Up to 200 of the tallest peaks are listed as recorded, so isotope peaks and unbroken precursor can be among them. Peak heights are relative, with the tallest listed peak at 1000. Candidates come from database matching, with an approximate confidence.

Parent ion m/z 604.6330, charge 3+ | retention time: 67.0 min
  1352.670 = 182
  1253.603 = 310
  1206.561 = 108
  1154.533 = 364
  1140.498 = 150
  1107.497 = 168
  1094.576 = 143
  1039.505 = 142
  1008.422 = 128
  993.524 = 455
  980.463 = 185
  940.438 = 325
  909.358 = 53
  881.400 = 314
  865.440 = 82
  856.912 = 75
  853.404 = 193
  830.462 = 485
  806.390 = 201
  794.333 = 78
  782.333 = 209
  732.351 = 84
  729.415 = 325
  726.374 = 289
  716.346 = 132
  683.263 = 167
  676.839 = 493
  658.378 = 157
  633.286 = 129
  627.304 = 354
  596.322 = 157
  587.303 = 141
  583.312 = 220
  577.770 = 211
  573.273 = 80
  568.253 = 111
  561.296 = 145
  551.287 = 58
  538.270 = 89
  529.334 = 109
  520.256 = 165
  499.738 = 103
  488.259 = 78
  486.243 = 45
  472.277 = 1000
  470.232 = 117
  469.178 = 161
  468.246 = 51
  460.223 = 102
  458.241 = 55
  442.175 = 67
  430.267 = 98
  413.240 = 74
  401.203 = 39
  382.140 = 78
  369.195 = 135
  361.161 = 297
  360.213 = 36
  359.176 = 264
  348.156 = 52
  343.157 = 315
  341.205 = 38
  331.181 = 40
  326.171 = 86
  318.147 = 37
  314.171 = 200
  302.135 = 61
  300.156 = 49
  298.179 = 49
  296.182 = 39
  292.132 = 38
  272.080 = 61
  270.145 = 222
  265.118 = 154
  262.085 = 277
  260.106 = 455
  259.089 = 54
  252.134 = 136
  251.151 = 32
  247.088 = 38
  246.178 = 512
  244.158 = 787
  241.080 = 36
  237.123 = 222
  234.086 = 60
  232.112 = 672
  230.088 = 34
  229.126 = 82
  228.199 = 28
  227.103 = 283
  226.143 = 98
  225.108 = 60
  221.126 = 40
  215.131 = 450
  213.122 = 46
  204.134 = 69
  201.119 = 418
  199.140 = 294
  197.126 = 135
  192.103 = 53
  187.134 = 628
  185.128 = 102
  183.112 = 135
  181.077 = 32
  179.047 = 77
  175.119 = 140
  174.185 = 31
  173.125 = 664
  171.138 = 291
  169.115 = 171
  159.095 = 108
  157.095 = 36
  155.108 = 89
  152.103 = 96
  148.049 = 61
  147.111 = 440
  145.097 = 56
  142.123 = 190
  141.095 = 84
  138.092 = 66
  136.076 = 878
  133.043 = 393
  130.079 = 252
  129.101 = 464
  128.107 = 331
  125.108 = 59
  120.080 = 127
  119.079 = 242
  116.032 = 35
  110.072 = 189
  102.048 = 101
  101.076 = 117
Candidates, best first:
#1 VTC(cam)VVVDVSHEDPEVK [high, 99%]
Modified residues: carbamidomethylation on C3; Calculated mass: 1810.8771 Da; Share of listed intensity explained: 29%; Cleavages seen: 13 of 15; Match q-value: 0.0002; Neutral mass: 1810.877 Da; Specificity: one end was not made by the enzyme; Order taken from the database: P13-V15
Peak identities: 472.277 y4, 676.839 y12^2, 129.101 y1-18, 147.111 y1, 133.043 C(cam) immonium, 1154.533 y10, 627.304 y11^2, 940.438 y8, 1253.603 y11, 726.374 y13^2, 359.176 internal C(cam)VV, 577.770 y10^2, 806.390 y14^2, 314.171 internal VVD, 853.404 y7, 110.072 H immonium, 1352.670 y12, 520.256 y9^2, 1039.505 y9, 587.303 y5, 183.112 b2-18, 716.346 y6, 460.223 b4, 326.171 internal PEV, 856.912 y15^2, 413.240 internal VVVD, 302.135 internal DVS, 458.241 internal C(cam)VVV, 401.203 internal VDVS

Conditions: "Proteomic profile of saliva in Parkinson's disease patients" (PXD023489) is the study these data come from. Derived from Homo sapiens. Saliva in urea buffer, reduced with TCEP, alkylated with IAA, SP3 bead cleanup, trypsin/Lys-C digestion; nanoAcquity BEH C18 nanoLC (160 min gradient) coupled to Q Exactive, data-dependent top-12, label-free. Sample details: material: saliva. Enzymatic digestion was performed using trypsin. The mass spectrometer was Q Exactive.